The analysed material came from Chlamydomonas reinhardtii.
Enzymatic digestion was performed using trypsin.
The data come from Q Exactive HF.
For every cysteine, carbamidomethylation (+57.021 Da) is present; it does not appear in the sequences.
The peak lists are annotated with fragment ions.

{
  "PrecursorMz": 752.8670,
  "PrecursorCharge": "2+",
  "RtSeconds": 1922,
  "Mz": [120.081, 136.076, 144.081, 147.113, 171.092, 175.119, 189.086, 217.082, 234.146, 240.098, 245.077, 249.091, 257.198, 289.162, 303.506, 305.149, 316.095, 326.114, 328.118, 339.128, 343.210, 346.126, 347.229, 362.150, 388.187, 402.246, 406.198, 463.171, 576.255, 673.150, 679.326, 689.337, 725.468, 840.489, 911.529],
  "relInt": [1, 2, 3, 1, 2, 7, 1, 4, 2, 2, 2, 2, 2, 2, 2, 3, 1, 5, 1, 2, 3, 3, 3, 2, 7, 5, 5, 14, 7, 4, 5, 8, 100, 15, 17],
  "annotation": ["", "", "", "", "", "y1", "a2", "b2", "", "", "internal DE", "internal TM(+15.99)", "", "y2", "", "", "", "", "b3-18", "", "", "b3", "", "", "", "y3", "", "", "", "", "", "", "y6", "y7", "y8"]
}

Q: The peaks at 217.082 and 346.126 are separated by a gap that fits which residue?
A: A residue mass of 129.043, that of glutamate (E), matches the observed gap of 129.044.

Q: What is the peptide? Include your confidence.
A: TDETM(+15.99)ADPLLLNR
Est. probability: 0.99

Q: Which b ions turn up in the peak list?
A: b2 and b3.

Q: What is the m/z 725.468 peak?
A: m/z 725.468 = y6; the last 6 residues (PLLLNR), charge 1+.

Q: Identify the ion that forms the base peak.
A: m/z 725.468 is identified as y6, representing the last 6 residues (PLLLNR), charge 1+.